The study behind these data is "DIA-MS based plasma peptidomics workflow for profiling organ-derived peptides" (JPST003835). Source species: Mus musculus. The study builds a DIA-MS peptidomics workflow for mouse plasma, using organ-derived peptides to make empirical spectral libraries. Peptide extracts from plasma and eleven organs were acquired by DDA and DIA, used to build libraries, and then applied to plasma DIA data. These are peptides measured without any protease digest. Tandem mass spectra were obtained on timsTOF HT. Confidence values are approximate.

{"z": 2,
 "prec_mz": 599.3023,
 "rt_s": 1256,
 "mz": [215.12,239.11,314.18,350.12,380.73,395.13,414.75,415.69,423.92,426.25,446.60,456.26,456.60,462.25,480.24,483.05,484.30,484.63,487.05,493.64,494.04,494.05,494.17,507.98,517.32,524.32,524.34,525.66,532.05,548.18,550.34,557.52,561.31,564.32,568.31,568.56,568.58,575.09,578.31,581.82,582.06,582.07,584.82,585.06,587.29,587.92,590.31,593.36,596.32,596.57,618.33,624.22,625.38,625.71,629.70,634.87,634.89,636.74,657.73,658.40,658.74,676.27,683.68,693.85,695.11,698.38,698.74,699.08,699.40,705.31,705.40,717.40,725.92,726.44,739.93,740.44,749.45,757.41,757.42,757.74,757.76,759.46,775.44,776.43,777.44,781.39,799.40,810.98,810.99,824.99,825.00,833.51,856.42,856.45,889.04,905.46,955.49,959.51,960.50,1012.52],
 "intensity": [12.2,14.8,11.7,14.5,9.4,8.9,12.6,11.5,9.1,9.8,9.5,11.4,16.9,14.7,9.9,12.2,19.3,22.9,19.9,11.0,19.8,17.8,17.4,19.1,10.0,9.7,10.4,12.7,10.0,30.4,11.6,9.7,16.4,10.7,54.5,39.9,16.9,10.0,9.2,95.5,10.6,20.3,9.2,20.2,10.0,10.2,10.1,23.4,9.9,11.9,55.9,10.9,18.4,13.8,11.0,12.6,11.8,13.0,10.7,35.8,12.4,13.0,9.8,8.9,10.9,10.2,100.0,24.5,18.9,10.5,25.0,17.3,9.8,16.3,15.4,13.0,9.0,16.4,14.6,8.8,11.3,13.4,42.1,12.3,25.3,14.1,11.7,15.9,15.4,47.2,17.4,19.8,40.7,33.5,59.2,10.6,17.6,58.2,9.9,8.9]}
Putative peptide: GGAGVGSMTKIYG [90%]
Modifications: none
Molecular formula: C51H84N14O17S
Monoisotopic mass: 1196.5860 Da
Explained intensity: 9%
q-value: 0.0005
Species: Mus musculus
What each peak is: 239.11 -> y2, 781.39 -> y7-H2O, 799.40 -> y7, 856.42 -> y8, 955.49 -> y9, 959.51 -> b11, 1012.52 -> y10